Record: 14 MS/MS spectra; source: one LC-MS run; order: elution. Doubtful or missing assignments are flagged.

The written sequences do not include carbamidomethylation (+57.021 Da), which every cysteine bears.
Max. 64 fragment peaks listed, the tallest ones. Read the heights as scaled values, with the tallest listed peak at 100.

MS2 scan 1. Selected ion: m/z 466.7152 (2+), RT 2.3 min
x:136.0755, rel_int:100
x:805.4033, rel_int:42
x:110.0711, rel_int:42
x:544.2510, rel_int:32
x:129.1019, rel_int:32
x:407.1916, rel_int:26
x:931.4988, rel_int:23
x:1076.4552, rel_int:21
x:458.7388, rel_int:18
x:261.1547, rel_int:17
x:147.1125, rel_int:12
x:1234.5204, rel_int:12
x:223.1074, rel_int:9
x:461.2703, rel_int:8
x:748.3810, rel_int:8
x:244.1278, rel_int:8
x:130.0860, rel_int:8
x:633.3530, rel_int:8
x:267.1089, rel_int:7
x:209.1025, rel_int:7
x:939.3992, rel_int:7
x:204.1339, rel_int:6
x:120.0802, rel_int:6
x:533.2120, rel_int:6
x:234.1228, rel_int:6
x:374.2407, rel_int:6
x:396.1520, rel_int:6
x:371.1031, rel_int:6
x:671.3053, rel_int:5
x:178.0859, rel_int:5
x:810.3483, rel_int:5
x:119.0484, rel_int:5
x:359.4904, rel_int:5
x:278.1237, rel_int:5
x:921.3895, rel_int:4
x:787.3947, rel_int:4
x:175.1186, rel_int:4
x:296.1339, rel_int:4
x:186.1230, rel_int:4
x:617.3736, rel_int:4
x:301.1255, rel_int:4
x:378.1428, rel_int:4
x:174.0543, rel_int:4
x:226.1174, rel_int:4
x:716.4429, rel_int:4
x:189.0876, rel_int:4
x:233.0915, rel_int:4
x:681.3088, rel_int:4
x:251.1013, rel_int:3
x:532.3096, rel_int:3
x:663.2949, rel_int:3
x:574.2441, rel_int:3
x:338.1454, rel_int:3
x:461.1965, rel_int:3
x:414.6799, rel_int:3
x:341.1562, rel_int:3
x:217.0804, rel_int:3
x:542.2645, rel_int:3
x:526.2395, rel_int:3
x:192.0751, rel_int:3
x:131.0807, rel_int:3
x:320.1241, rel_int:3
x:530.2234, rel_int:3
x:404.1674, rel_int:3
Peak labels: nothing assigned
Putative IDs: none found

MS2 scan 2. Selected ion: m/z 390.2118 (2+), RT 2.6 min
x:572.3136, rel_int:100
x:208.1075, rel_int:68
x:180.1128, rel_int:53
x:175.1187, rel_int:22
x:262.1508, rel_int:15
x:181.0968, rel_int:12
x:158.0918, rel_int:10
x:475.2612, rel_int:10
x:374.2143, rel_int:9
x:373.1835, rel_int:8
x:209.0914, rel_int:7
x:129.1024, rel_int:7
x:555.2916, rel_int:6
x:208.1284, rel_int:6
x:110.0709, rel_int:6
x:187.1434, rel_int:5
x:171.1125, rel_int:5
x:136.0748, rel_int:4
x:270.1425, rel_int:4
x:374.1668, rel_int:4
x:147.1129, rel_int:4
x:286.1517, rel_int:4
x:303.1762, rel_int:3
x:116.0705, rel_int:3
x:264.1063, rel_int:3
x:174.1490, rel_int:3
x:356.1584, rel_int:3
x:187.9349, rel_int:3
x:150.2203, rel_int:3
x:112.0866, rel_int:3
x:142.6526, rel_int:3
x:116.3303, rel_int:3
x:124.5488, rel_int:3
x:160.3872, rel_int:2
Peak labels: nothing assigned
Putative IDs: no reliable match

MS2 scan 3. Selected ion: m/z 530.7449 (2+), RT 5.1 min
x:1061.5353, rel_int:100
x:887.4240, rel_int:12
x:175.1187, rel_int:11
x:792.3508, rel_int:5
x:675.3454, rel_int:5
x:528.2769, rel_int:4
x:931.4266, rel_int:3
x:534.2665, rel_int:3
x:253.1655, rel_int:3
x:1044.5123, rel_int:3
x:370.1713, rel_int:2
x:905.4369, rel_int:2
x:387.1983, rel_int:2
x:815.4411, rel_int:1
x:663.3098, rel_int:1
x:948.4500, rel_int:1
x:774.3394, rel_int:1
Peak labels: nothing assigned
Putative IDs: unassigned

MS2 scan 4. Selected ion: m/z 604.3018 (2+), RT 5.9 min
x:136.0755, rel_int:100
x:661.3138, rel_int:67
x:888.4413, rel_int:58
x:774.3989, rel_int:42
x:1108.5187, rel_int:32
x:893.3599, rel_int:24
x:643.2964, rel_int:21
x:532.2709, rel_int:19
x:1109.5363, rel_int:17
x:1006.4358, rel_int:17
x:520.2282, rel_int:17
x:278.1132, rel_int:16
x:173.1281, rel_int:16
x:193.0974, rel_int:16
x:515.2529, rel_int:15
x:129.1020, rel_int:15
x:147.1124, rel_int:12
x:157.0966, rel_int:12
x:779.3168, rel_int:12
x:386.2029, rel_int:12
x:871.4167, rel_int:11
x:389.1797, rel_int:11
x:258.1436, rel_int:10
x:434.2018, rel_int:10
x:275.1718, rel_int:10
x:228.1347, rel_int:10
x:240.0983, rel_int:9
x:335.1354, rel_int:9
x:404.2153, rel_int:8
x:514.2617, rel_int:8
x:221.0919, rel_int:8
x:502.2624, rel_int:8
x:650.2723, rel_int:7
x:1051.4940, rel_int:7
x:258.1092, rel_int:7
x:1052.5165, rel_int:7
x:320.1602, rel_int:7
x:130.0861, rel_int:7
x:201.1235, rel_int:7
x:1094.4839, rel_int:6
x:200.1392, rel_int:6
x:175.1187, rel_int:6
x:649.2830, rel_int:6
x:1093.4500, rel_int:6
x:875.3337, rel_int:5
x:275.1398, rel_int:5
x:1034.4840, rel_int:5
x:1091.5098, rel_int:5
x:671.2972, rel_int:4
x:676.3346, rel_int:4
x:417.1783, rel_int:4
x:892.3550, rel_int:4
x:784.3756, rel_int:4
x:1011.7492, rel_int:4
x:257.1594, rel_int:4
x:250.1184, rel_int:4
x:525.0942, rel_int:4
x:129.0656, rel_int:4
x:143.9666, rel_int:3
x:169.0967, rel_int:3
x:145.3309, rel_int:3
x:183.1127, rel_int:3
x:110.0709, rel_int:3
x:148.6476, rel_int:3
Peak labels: y7 (661.3138) | y8 (774.3989) | y7-H2O (643.2964) | y6 (532.2709) | y1-H2O (129.1020) | y1 (147.1124) | y3-NH3 (258.1436) | b4 (434.2018) | y3 (275.1718) | int(AEG-H2O) (240.0983) | y6-H2O (514.2617) | int(AEG) (258.1092) | y1-NH3 (130.0861) | y2-NH3 (201.1235) | y2-H2O (200.1392) | b6 (676.3346) | b4-NH3 (417.1783) | y3-H2O (257.1594)
Putative IDs:
#1 QASFLEAEGGAK (prob. 75%)
#2 QASFLEAGEGAK (prob. 5%)
These differ by one swap of neighbours.

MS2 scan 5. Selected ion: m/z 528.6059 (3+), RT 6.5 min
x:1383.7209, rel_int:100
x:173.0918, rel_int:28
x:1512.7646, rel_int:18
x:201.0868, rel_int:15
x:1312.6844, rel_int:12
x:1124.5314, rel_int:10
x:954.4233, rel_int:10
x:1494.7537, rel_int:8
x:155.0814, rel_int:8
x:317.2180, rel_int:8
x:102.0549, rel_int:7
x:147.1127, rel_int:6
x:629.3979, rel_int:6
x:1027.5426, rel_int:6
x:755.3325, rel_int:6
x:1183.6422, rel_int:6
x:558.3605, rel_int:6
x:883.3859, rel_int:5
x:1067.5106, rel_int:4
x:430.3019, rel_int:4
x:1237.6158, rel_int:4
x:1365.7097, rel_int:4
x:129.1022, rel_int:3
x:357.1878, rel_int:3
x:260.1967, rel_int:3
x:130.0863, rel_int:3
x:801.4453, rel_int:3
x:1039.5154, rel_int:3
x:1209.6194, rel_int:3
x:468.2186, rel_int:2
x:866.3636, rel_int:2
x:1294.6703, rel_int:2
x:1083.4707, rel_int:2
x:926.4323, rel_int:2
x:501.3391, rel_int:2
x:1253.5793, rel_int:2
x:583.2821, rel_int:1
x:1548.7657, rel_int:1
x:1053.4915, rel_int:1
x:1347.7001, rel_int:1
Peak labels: nothing assigned
Putative IDs: none found

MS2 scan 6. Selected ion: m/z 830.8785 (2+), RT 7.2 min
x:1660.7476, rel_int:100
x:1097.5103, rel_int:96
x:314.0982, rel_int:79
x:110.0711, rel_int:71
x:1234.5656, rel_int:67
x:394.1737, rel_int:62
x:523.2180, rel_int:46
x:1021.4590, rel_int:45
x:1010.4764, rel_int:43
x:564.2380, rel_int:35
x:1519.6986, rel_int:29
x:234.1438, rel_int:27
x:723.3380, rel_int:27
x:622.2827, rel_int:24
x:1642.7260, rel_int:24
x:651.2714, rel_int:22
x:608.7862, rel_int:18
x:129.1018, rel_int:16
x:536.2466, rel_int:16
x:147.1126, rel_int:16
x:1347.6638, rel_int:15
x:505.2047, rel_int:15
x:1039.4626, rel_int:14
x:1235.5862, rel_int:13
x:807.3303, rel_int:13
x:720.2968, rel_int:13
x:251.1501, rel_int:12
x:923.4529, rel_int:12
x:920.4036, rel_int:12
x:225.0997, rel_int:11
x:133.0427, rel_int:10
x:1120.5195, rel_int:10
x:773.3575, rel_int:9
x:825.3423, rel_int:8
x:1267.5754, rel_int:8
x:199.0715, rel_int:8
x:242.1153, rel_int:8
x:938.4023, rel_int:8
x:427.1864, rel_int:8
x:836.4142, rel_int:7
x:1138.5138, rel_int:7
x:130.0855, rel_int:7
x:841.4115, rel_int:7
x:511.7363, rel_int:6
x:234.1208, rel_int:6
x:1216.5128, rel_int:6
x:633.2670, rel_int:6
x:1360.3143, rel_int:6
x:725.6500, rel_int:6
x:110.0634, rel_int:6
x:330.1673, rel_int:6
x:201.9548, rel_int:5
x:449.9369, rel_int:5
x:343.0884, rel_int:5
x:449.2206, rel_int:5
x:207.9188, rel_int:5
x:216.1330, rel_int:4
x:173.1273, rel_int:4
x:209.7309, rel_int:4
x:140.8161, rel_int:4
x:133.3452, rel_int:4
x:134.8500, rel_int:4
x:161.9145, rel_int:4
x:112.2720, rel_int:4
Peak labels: nothing assigned
Putative IDs: not identified

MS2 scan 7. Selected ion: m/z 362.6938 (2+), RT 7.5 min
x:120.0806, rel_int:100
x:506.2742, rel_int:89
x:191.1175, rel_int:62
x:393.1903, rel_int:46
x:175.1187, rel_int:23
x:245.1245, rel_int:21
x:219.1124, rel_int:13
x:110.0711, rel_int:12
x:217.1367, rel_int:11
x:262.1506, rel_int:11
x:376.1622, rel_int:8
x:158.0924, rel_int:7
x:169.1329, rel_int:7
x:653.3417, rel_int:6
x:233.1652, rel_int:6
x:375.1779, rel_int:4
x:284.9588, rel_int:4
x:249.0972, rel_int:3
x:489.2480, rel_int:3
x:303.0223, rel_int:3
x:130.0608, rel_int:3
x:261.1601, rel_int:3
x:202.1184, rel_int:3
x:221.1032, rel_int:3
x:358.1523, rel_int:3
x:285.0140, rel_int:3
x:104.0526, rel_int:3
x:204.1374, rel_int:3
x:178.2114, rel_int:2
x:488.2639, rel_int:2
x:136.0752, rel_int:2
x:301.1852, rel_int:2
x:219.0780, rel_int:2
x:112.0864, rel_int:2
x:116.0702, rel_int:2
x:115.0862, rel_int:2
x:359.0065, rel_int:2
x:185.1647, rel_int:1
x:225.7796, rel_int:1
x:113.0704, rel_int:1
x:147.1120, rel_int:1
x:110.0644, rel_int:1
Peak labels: nothing assigned
Putative IDs: unassigned

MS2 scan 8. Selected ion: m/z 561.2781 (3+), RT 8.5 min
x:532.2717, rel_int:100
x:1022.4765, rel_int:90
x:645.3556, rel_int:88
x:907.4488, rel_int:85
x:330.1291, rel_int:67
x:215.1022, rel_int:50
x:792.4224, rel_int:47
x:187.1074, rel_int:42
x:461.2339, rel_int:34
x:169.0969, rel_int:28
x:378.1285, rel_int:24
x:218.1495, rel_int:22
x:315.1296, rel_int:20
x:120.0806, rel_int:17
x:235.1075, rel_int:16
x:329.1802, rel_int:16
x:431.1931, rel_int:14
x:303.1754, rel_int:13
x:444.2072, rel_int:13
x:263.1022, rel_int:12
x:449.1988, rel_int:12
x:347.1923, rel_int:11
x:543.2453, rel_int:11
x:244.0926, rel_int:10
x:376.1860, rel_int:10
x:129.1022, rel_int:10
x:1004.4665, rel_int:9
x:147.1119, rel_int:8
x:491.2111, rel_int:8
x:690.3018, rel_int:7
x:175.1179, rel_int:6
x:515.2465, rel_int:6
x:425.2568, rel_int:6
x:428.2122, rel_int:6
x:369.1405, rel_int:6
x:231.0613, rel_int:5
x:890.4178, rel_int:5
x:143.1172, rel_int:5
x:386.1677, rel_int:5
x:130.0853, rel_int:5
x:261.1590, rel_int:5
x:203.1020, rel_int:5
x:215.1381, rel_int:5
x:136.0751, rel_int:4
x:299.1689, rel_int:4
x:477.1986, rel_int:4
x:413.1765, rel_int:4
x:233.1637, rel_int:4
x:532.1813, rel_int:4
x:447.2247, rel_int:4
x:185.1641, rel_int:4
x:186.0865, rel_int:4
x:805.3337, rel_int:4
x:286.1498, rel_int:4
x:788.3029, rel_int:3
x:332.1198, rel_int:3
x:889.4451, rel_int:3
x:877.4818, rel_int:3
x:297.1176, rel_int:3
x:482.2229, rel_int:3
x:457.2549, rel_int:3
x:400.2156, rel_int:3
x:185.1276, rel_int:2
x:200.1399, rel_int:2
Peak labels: nothing assigned
Putative IDs: unidentified

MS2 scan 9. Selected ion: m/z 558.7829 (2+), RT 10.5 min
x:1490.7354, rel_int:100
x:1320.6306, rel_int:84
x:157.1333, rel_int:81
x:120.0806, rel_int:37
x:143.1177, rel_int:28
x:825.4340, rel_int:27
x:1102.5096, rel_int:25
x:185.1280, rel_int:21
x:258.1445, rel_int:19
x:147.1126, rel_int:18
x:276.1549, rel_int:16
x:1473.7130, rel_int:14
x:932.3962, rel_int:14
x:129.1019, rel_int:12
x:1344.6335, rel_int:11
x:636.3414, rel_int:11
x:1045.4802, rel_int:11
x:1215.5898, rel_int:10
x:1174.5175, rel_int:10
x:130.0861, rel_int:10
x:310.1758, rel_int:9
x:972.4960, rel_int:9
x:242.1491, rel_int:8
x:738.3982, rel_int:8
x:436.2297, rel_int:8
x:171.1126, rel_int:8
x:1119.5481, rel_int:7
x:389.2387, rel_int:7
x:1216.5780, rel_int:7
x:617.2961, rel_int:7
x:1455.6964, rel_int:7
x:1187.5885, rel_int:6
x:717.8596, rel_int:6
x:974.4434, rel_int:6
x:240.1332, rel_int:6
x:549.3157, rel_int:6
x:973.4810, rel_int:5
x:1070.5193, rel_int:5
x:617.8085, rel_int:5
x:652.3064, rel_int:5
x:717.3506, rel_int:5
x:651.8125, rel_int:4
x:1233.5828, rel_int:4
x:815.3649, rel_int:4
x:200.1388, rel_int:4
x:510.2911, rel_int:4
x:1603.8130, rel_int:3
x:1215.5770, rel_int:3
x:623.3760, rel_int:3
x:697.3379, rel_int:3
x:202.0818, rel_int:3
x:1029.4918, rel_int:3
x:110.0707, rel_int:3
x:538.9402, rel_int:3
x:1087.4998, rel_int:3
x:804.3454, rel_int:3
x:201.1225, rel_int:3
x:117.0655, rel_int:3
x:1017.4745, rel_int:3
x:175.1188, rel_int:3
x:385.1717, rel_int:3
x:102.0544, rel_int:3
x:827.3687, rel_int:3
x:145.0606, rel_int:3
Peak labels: nothing assigned
Putative IDs: no reliable match

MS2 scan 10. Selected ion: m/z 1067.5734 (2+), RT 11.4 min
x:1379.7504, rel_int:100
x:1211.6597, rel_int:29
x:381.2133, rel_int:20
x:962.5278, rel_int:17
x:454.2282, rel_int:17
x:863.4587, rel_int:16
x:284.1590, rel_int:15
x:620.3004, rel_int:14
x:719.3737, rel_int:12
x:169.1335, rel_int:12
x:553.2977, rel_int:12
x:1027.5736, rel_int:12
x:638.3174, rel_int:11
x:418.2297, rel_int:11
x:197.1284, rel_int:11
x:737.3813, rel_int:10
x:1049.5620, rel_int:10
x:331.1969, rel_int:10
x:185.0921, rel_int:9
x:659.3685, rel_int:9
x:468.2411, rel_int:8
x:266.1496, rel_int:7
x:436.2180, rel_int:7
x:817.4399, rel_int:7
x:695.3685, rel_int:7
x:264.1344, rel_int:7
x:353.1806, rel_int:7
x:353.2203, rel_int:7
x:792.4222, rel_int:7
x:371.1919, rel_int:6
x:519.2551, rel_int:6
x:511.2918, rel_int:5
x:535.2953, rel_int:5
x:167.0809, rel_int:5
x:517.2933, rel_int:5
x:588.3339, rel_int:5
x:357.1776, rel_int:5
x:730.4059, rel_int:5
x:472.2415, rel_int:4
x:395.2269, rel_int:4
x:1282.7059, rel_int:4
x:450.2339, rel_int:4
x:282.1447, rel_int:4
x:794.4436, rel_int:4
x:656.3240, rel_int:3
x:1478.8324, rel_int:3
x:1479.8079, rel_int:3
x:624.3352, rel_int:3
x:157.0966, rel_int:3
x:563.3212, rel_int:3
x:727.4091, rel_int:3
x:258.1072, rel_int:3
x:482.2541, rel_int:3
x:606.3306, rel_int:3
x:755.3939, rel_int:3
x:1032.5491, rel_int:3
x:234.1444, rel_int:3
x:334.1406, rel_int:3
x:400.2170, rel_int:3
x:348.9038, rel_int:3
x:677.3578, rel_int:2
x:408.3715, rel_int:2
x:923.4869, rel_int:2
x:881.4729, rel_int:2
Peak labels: nothing assigned
Putative IDs: no peptide assigned

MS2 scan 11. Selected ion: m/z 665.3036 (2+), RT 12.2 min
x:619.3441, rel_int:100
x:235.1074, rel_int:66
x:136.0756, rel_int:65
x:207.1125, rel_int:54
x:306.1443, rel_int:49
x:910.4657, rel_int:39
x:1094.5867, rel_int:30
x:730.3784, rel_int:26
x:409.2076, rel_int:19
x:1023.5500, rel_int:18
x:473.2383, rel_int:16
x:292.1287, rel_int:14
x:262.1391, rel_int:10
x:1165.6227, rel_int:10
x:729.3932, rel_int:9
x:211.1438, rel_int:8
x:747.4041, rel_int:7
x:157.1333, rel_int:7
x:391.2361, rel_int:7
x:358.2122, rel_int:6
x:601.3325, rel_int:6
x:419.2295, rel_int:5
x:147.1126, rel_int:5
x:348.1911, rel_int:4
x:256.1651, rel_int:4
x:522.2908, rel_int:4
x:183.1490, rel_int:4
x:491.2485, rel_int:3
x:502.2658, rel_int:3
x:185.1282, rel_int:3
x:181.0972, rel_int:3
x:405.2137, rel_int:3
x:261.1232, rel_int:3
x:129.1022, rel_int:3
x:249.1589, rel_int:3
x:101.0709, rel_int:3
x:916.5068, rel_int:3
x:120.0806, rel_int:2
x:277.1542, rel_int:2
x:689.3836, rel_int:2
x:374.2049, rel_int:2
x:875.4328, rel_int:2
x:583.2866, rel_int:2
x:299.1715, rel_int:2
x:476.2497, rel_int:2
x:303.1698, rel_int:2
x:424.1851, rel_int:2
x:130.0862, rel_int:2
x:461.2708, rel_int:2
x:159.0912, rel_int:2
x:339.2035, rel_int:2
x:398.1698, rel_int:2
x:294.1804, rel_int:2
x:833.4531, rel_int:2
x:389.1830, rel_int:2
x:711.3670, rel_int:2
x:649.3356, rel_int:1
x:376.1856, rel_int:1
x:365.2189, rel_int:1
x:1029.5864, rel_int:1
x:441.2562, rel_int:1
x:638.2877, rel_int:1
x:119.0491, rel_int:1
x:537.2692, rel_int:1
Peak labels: nothing assigned
Putative IDs: unassigned

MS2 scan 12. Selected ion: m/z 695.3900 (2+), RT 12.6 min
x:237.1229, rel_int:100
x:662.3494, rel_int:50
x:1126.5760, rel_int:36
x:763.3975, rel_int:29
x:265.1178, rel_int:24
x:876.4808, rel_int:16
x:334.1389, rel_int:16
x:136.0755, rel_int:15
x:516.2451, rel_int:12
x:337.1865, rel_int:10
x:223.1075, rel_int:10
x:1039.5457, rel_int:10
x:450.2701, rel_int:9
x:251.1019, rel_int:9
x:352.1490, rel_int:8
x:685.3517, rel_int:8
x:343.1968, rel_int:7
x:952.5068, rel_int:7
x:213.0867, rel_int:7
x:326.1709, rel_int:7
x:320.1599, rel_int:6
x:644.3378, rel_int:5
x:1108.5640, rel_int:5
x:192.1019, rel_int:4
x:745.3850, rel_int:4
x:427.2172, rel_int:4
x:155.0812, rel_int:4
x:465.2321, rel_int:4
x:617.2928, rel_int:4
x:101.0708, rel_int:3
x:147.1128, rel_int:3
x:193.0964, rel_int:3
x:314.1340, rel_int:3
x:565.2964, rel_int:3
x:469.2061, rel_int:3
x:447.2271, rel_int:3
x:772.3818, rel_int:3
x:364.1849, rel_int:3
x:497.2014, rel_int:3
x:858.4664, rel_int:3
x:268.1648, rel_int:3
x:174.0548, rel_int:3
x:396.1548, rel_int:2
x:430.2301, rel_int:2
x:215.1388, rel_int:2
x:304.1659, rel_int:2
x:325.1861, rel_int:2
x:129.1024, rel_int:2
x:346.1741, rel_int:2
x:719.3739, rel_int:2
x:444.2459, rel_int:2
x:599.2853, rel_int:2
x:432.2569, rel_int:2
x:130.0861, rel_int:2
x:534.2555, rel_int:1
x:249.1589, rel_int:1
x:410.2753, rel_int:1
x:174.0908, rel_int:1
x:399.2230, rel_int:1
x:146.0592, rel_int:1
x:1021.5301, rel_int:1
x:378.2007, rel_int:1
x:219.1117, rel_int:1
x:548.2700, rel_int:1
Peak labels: y7 (685.3517) | y10 (952.5068) | y1 (147.1128) | b3 (268.1648) | y4 (430.2301) | b4 (325.1861) | y1-H2O (129.1024) | y1-NH3 (130.0861)
Putative IDs:
#1 GLPGLPGIPGTPGEK (prob. 25%)
#2 GLPGIPGIPGTPGEK (prob. 25%)
The I/L forms fit the peaks equally well.

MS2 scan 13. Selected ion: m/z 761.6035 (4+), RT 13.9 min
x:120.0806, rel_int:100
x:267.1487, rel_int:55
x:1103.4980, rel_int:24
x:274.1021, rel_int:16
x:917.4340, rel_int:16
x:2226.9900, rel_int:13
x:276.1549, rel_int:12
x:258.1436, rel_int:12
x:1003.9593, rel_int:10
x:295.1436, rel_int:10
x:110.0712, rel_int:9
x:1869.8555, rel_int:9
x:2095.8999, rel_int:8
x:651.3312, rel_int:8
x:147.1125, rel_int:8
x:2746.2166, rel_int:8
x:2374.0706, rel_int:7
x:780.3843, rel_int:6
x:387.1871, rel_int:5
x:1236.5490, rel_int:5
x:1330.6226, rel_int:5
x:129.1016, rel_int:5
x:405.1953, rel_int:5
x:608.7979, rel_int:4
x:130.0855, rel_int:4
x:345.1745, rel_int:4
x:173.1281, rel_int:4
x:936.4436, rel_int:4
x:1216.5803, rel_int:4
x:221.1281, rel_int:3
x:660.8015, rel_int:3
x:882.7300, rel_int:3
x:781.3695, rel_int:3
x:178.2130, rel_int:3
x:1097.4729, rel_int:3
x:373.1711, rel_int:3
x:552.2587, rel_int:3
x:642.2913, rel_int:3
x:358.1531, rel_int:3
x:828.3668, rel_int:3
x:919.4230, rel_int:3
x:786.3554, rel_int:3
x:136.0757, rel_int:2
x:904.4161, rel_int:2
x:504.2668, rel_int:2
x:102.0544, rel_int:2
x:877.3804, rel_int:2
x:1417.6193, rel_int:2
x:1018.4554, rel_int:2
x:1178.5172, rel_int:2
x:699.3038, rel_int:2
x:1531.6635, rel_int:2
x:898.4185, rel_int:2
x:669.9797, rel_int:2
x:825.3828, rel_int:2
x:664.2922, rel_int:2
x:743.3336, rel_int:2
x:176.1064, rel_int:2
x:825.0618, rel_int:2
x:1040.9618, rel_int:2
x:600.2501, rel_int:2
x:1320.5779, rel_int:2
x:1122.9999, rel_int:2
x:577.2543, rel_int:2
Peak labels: nothing assigned
Putative IDs: no confident match

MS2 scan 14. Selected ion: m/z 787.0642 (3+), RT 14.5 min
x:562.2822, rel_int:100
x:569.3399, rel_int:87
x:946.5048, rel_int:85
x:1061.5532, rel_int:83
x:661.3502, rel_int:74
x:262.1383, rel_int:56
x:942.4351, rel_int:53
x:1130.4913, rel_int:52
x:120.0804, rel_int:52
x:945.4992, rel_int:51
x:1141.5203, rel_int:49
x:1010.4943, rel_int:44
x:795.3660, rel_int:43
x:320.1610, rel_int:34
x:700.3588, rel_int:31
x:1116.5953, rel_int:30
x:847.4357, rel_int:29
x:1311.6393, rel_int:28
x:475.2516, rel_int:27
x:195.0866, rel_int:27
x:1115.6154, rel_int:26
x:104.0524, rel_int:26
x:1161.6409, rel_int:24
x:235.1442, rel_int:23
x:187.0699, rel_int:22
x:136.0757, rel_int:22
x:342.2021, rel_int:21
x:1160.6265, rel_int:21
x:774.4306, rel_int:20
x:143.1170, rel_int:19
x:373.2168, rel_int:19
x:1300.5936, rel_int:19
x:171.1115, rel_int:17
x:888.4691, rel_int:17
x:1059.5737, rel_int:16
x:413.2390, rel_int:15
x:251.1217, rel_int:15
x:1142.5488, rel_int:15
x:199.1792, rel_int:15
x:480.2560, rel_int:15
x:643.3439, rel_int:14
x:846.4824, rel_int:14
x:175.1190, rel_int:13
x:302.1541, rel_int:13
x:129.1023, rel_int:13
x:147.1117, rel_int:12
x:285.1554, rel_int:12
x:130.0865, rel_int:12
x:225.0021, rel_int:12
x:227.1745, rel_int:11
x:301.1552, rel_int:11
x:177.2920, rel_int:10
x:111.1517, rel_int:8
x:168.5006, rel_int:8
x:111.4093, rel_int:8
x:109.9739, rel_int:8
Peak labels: nothing assigned
Putative IDs: none found

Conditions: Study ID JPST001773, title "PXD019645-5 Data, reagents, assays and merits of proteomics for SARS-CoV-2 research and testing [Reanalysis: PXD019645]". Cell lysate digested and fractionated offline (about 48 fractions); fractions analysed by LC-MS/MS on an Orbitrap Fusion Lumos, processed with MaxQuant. The proteins were cleaved with trypsin. Mass spectrometer: Orbitrap Fusion Lumos.